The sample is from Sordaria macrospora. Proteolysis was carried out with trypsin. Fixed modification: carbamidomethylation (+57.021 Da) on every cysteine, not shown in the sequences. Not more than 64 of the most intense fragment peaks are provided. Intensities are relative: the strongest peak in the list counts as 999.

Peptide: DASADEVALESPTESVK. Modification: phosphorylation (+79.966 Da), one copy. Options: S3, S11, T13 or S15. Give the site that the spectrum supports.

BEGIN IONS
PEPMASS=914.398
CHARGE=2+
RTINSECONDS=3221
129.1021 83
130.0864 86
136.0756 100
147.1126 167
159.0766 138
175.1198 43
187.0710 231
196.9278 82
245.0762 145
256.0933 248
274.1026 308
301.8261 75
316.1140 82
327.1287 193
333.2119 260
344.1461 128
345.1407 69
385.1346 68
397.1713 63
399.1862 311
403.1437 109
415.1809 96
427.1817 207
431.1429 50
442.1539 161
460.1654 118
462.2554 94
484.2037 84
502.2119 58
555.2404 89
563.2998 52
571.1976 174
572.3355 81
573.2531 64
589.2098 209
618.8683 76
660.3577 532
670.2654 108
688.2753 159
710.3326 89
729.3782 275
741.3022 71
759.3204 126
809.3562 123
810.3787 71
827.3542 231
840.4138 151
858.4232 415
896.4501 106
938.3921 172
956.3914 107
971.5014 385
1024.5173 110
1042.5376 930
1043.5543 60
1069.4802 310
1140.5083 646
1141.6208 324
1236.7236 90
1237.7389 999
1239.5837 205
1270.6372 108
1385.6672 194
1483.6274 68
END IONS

S11, not T13, is consistent with y5 at 563.2998 and y6 at 660.3577. Localization to S11 is in line with y3 at 333.2119, y4 at 462.2554 and y6 at 660.3577; localization to S15 is not. The ions b3 at 274.1026, y9 at 1069.4802 and y10 at 1140.5083 fit S11 and not S3. The residue carrying it is S11: DASADEVALES[Phospho]PTESVK.

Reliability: 99%
Peak annotations: y1 147.1126, y3 333.2119, y4 462.2554, y5 563.2998, y6 660.3577, y7 827.3542, y8 956.3914, y9 1069.4802, y10 1140.5083, y11 1239.5837, b2 187.0710, b3 274.1026, b4 345.1407, b5 460.1654, b6 589.2098, b7 688.2753, b8 759.3204, y1-H2O 129.1021, y1-NH3 130.0864, y7-H3PO4 729.3782, y8-H3PO4 858.4232, y8-H2O 938.3921, y9-H3PO4 971.5014, y10-H3PO4 1042.5376, y11-H3PO4 1141.6208, y12-H3PO4 1270.6372, y13-H3PO4 1385.6672, b3-H2O 256.0933, b4-H2O 327.1287, b5-H2O 442.1539, b6-H2O 571.1976, b7-H2O 670.2654, b8-H2O 741.3022, a2 159.0766, internal DE 245.0762, internal ADE 316.1140, internal DEV 344.1461, internal SADE 403.1437, internal ADEV 415.1809